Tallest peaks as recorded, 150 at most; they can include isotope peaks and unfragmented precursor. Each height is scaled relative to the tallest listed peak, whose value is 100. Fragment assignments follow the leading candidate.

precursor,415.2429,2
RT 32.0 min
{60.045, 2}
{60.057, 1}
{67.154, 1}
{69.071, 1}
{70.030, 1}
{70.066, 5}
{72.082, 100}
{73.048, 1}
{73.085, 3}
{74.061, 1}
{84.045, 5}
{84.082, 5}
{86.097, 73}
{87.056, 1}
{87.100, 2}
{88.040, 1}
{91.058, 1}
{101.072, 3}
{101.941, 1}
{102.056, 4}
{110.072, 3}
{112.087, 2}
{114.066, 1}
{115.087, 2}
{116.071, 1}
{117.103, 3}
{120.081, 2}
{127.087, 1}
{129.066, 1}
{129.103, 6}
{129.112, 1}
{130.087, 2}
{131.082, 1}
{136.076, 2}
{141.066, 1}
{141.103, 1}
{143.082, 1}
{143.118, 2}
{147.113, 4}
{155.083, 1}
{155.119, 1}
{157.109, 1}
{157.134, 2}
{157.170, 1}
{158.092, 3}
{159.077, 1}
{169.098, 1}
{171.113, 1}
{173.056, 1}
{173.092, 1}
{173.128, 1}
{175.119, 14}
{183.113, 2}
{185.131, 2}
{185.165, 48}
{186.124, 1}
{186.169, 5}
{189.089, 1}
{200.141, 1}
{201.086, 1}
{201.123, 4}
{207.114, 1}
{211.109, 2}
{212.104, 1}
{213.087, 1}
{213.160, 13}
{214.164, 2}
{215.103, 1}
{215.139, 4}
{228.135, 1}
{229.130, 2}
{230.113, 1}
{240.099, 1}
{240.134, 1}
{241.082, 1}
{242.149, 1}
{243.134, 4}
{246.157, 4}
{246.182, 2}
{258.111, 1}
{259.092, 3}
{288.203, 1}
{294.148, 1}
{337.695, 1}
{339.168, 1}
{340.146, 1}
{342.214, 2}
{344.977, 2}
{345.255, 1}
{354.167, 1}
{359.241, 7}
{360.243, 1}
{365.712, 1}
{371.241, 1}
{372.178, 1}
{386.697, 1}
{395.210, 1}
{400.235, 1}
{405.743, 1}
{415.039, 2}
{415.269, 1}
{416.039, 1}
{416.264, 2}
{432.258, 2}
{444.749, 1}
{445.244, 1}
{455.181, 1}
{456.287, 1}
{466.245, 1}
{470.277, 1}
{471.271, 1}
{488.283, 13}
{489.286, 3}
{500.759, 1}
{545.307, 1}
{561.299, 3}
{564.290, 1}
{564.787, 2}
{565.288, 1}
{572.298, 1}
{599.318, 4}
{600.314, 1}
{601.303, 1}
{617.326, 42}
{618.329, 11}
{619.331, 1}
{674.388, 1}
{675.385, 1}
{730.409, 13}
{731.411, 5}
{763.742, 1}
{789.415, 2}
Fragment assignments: 175.119 y1 | 246.157 y2 | 359.241 y3 | 488.283 y4 | 617.326 y5 | 730.409 y6 | 365.712 y6²⁺ | 213.160 b2 | 157.109 y1-H2O | 158.092 y1-NH3 | 229.130 y2-NH3 | 342.214 y3-NH3 | 470.277 y4-H2O | 599.318 y5-H2O | 185.165 a2 | 215.139 internal LE-CO | 241.082 internal EE-H2O | 243.134 internal LE | 259.092 internal EE | 354.167 internal LEE-H2O | 372.178 internal LEE | 72.082 imm V | 84.045 imm E-H2O | 86.097 imm L/I | 102.056 imm E | 112.087 imm R-NH3 | 129.112 imm R | 73.085 imm V iso1 | 87.100 imm L/I iso1 | 186.169 a2 iso1 | 214.164 b2 iso1 | 360.243 y3 iso1 | 489.286 y4 iso1 | 618.329 y5 iso1 | 619.331 y5 iso2 | 731.411 y6 iso1
Rank 1: VLEELAR [firm]
Mods: none
Molecular formula: C36H64N10O12
Precursor error: +0.9 ppm
Bond coverage: 6 of 6
From protein: Iron-sulfur cluster carrier protein (Pden_0581, A1AZJ9)
Protein positions: 8-14
Taxon: Paracoccus denitrificans
Residues the ladder does not order: none

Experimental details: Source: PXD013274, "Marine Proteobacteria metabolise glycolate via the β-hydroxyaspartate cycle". Sample from Paracoccus denitrificans PD1222. Recorded for this sample: strain: PD1222; material: cells; time: mid-exponential phase; extract: SDS lysate, tryptic peptides (SP3). Digestion was done with trypsin. Measurements were performed with Q Exactive as the instrument.